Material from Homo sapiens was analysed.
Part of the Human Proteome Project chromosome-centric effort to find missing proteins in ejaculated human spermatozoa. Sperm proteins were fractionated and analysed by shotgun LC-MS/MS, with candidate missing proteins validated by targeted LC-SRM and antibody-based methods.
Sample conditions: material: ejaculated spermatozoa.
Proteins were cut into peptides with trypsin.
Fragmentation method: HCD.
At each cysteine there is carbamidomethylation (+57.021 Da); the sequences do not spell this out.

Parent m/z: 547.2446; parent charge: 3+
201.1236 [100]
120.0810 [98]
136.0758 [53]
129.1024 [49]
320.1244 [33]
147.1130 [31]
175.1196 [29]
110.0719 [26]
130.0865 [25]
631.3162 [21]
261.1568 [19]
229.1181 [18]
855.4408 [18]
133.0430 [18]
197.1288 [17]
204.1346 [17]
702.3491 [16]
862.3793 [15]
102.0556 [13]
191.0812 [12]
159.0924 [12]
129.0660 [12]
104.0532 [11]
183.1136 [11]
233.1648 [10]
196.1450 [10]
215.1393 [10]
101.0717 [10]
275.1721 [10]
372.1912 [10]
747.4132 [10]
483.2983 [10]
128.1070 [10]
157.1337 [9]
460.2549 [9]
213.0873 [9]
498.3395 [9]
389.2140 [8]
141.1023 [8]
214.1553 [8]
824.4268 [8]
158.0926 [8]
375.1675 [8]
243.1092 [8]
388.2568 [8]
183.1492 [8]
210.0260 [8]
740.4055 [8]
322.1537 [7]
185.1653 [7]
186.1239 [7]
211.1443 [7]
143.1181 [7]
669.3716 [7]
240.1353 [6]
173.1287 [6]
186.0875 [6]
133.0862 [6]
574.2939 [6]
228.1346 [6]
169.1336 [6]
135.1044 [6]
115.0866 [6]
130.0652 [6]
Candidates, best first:
1. DIFGDMVCAGNAQGGK (prob. 99%)
Chemical formula: C67H106N20O24S2 | Precursor mass error: -0.6 ppm | Intensity explained: 56% | Bond coverage: 10 of 15 | Protein match: Testisin (PRSS21, Q9Y6M0) | Protein positions: 216-231 | Protein's organism: Homo sapiens | Observed mass: 1638.712 Da | Residues whose order the peaks leave open: D1-I2, F3-V7
Fragment annotation: 101.0717: imm Q, 104.0532: imm M, 120.0810: imm F, 129.0660: internal AG, 129.1024: y1-H2O, 130.0865: y1-NH3, 133.0430: imm C(cam), 147.1130: y1, 158.0926: internal NA-CO, 186.0875: internal NA, 186.1239: y2-H2O, 201.1236: a2, 204.1346: y2, 229.1181: b2, 243.1092: internal AGN, 261.1568: y3, 320.1244: internal FGD, 372.1912: y4-NH3, 389.2140: y4, 460.2549: y5, 574.2939: y6, 631.3162: y7, 702.3491: y8, 862.3793: y9